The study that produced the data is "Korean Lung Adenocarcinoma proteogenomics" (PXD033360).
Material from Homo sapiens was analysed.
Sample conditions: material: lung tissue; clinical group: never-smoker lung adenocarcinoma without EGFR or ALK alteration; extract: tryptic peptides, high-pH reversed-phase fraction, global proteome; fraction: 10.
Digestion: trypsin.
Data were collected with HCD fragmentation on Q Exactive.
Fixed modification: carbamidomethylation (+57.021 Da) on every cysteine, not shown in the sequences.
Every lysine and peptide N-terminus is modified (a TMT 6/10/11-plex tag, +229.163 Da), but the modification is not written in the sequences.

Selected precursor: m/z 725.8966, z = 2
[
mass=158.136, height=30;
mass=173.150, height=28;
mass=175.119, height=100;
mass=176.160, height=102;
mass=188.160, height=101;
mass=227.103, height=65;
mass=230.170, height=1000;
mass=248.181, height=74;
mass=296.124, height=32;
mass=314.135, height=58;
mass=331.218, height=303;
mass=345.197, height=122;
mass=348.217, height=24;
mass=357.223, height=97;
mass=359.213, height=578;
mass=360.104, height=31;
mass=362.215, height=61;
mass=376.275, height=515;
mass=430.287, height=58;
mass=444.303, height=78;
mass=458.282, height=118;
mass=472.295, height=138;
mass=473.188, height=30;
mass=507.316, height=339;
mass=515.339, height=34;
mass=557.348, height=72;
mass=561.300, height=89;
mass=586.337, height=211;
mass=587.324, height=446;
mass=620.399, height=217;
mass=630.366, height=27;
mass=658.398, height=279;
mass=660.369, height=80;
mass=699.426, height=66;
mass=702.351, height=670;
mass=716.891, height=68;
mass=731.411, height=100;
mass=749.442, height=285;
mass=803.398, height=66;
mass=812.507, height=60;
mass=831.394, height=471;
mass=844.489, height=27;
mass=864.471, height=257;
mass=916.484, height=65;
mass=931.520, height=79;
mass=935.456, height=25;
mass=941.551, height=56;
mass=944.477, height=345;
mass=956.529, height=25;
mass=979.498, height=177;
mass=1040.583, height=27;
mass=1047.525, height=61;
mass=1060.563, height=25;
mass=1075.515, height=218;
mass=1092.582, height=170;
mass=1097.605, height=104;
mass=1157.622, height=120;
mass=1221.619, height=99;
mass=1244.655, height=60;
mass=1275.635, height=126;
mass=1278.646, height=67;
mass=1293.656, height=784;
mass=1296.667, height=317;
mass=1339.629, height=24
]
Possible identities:
- ELDDELMK 99%
Modifications: only the fixed ones | Formula: C57[13C]8H109N11[15N]2O21S | Theoretical neutral mass: 1449.7791 Da | Precursor mass error: -0.3 ppm | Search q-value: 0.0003 | Source protein: Ketimine reductase mu-crystallin (CRYM, Q14894) | Location: 235-242 | Neutral mass: 1449.779 Da | Order not shown by the fragments: none
Fragment annotation: intact tag = 230.17, a1 = 331.22, b1 = 359.21, internal DDE = 360.10, y1 = 376.28, a2 = 444.30, b2 = 472.30, internal LDDE = 473.19, y2 = 507.32, b3 = 587.32, y3 = 620.40, b4 = 702.35, precursor-H2O^2 = 716.89, y4 = 749.44, a5 = 803.40, b5 = 831.39, y5 = 864.47, a6 = 916.48, b6 = 944.48, y6 = 979.50, a7 = 1047.53, b7 = 1075.52, y7 = 1092.58